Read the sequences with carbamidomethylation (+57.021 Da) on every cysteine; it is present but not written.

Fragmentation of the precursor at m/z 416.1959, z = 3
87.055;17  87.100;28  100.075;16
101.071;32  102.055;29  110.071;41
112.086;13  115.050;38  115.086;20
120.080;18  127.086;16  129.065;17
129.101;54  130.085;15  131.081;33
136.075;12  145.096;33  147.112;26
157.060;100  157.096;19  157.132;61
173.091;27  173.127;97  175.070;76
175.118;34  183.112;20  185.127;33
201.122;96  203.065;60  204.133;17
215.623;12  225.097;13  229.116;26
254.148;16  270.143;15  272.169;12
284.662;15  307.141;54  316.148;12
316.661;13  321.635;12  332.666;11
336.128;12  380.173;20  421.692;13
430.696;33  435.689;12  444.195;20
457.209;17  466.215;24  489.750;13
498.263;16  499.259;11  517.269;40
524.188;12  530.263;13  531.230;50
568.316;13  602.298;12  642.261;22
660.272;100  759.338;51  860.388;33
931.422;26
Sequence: SDIATVESHCK, probability 0.99
Elemental formula: C50H83N15O20S
Calculated monoisotopic mass: 1245.5660 Da
Precursor error: -0.1 ppm
Cleavages seen: 9 of 10
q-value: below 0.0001
Protein's organism: Sparus aurata
Assigned peaks:
  147.112 y1+
  307.141 y2+
  444.195 y3+
  531.230 y4+
  660.272 y5+
  759.338 y6+
  380.173 y6++
  860.388 y7+
  430.696 y7++
  931.422 y8+
  466.215 y8++
  203.065 b2+
  316.148 b3+
  129.101 y1-H2O+
  130.085 y1-NH3+
  642.261 y5-H2O+
  321.635 y5-H2O++
  421.692 y7-H2O++
  457.209 y8-H2O++
  175.070 a2+
  102.055 immonium E
  110.071 immonium H

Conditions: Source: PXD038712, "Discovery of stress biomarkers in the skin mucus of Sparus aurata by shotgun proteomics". Origin (species): Sparus aurata. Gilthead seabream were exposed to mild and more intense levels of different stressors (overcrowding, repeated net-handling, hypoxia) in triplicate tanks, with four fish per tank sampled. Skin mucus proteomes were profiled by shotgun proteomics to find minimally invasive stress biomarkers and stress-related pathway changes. Recorded for this sample: material: skin mucus; treatment: hypoxia. Digest: trypsin. Instrument for these spectra: Q Exactive.